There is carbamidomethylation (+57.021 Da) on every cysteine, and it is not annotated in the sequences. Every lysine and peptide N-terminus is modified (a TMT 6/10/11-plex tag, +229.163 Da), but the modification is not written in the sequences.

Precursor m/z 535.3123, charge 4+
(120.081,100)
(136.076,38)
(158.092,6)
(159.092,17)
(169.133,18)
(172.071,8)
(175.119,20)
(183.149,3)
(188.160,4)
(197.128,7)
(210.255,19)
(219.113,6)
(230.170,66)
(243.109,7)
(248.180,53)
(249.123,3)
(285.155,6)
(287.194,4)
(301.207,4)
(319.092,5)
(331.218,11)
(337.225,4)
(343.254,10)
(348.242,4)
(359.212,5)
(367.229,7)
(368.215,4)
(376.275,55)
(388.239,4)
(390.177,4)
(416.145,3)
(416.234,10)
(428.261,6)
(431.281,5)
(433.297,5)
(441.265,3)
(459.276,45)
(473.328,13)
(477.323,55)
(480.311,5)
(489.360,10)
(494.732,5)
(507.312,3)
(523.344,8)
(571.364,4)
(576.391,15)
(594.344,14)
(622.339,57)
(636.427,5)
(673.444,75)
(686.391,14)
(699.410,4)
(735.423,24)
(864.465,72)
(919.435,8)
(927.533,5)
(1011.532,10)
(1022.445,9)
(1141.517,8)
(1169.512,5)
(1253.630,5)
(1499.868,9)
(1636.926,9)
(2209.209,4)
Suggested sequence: TQYLEFAGNIVPVTK (very high)
Chemical formula: C94[13C]8H162N20[15N]2O27 | Monoisotopic mass: 2137.2189 Da | Error: +0.6 ppm | Share of listed intensity explained: 69% | Bond coverage: 11 of 14
Fragment annotation:
(120.081,100) imm(F)
(136.076,38) imm(Y)
(158.092,6) ?
(159.092,17) ?
(169.133,18) int(VP-CO)
(172.071,8) int(GN)
(175.119,20) ?
(183.149,3) ?
(188.160,4) ?
(197.128,7) int(VP)
(210.255,19) ?
(219.113,6) int(FA)
(230.170,66) whole tag
(243.109,7) int(AGN)
(248.180,53) ?
(249.123,3) ?
(285.155,6) int(GNI)
(287.194,4) ?
(301.207,4) ?
(319.092,5) ?
(331.218,11) b1
(337.225,4) y4²⁺
(343.254,10) ?
(348.242,4) ?
(359.212,5) ?
(367.229,7) ?
(368.215,4) ?
(376.275,55) y1
(388.239,4) ?
(390.177,4) int(FAGN)
(416.145,3) ?
(416.234,10) ?
(428.261,6) ?
(431.281,5) a2
(433.297,5) ?
(441.265,3) b2-H2O
(459.276,45) b2
(473.328,13) ?
(477.323,55) y2
(480.311,5) ?
(489.360,10) ?
(494.732,5) ?
(507.312,3) ?
(523.344,8) ?
(571.364,4) ?
(576.391,15) y3
(594.344,14) a3
(622.339,57) b3
(636.427,5) ?
(673.444,75) y4
(686.391,14) ?
(699.410,4) ?
(735.423,24) b4
(864.465,72) b5
(919.435,8) ?
(927.533,5) ?
(1011.532,10) b6
(1022.445,9) ?
(1141.517,8) ?
(1169.512,5) ?
(1253.630,5) b9
(1499.868,9) y12-NH3
(1636.926,9) ?
(2209.209,4) ?

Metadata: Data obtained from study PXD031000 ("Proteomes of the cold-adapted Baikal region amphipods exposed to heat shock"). The sample: organism: Eulimnogammarus verrucosus; material: whole body; mixed conditions: heat shock (24.6 °C, 24 h), control 6 °C before and after exposition, pooled reference. The proteins were cleaved with trypsin. Instrument | Q Exactive. Peaks come from MaxQuant's processed lists, in which most multiply charged fragments are given as 1+.